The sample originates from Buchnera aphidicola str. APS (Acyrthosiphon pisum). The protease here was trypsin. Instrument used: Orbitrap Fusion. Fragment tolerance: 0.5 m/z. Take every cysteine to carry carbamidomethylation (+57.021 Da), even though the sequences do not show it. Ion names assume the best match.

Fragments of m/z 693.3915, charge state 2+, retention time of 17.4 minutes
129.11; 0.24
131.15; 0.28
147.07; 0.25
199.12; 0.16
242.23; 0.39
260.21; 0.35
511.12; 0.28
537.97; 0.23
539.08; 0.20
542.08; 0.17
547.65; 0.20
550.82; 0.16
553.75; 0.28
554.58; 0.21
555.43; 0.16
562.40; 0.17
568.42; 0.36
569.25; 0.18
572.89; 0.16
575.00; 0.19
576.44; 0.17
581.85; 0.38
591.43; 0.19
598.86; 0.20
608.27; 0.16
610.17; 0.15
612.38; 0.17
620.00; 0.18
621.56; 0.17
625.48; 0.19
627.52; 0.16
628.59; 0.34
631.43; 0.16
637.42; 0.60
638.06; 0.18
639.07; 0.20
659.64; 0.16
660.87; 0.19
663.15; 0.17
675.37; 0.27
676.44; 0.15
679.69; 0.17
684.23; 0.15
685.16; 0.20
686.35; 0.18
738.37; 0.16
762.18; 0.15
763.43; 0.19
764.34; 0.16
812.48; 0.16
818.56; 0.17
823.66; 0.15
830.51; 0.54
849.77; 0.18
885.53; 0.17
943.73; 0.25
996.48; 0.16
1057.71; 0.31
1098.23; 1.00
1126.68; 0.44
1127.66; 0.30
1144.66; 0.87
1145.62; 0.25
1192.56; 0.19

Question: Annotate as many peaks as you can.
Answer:
- 1144.66: y10+
- 830.51: y7+
- 1126.68: b10+
- 242.23: b2+
- 260.21: y2+
- 628.59: y5+
- 1057.71: y9+
- 1145.62: y10+ isotope
- 943.73: y8+
- 147.07: y1+
- 129.11: y1-H2O+
- 572.89: y10++

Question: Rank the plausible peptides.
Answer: IQSNITTRPDIK (near certain)

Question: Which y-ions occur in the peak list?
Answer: y1, y2, y5, y7, y8, y9 and y10.

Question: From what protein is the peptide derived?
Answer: ATP-dependent RNA helicase DeaD (deaD, P57453), residues 210 to 221.

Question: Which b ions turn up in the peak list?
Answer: b2 and b10.

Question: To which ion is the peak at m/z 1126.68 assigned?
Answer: Peak m/z 1126.68 -> b10+: the first 10 residues (IQSNITTRPD), charge 1+.